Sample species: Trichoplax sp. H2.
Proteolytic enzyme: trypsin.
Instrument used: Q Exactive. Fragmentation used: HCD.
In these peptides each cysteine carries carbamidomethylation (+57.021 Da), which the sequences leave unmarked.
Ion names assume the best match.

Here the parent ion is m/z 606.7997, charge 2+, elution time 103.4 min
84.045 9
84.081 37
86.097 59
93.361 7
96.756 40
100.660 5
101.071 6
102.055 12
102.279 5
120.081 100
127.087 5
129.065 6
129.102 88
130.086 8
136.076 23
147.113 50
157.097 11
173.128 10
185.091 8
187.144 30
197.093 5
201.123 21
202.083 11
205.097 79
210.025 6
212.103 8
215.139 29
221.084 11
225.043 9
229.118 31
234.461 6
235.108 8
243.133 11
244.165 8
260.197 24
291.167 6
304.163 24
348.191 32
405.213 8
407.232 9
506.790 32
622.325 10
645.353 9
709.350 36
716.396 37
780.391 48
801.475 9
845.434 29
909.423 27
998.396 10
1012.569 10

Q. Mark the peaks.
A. y1 +K (147.11), y2 +I (260.20), y3 +M[+15.9949] (407.23), y5 +SQ (622.33), y6 +S (709.35), y7 +A (780.39), b2 +FG (205.10), b3 +V (304.16), y1-H2O (129.10), y1-NH3 (130.09), y6-CH4SO (645.35), y7-CH4SO (716.40), y8-CH4SO (845.43), internal GV (157.10), internal VE-CO (201.12), internal VE (229.12), immonium E-H2O (84.05), immonium K-NH3 (84.08), immonium L/I (86.10), immonium Q (101.07), immonium E (102.06), immonium F (120.08)

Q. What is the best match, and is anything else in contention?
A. FGVEASSQM[+15.9949]IK (0.99)

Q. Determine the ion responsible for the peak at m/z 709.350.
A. The peak at m/z 709.350 belongs to y6, i.e. the last 6 residues (SSQMIK), charge 1+.